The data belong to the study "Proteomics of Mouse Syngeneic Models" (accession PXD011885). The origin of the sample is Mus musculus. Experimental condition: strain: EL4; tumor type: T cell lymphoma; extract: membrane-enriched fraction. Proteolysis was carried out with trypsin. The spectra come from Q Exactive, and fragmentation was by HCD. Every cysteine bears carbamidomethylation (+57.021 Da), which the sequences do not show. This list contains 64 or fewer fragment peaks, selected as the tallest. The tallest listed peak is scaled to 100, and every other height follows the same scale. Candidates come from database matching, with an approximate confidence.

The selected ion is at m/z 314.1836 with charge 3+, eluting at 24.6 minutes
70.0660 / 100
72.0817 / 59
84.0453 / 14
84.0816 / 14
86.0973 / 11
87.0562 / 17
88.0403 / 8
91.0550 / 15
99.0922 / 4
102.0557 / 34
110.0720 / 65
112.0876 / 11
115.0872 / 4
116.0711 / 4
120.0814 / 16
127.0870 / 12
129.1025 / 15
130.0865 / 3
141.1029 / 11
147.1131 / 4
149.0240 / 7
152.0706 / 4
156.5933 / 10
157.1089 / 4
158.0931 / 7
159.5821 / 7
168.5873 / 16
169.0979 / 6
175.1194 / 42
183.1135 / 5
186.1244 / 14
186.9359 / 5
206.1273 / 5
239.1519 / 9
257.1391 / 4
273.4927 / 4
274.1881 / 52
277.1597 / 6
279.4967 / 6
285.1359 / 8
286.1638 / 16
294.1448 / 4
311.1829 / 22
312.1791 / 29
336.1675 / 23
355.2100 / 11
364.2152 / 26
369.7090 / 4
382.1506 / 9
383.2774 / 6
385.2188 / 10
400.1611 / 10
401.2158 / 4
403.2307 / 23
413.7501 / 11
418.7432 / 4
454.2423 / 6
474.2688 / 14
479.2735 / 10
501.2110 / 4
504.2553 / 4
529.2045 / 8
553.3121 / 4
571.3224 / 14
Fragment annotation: [(175.1194, "y1 +R"), (274.1881, "y2 +V"), (403.2307, "y3 +E"), (474.2688, "y4 +A"), (571.3224, "y5 +P"), (286.1638, "y5 2+"), (364.2152, "y6 2+ +R"), (413.7501, "y7 2+ +V"), (157.1089, "y1-H2O"), (158.0931, "y1-NH3"), (385.2188, "y3-H2O"), (553.3121, "y5-H2O"), (277.1597, "y5-H2O 2+"), (355.2100, "y6-H2O 2+"), (87.0562, "a1"), (186.1244, "a2"), (141.1029, "PA-CO internal"), (169.0979, "PA internal"), (454.2423, "RPAE internal"), (70.0660, "Imm-P"), (72.0817, "Imm-V"), (84.0453, "Imm-E-H2O"), (102.0557, "Imm-E"), (112.0876, "Imm-R-NH3")]
Proposed sequence: NVRPAEVR
Probability: 99%
Mods: none
Monoisotopic mass: 939.5250 Da
Precursor mass error: +4.2 ppm
Matched intensity: 56%
Backbone bonds with an ion: 7 of 7
Protein: Nuclear pore membrane glycoprotein 210 (Nup210, Q9QY81)
Protein positions: 229-236
Organism: Mus musculus
Measured neutral mass: 939.529 Da
Residues whose order the peaks leave open: none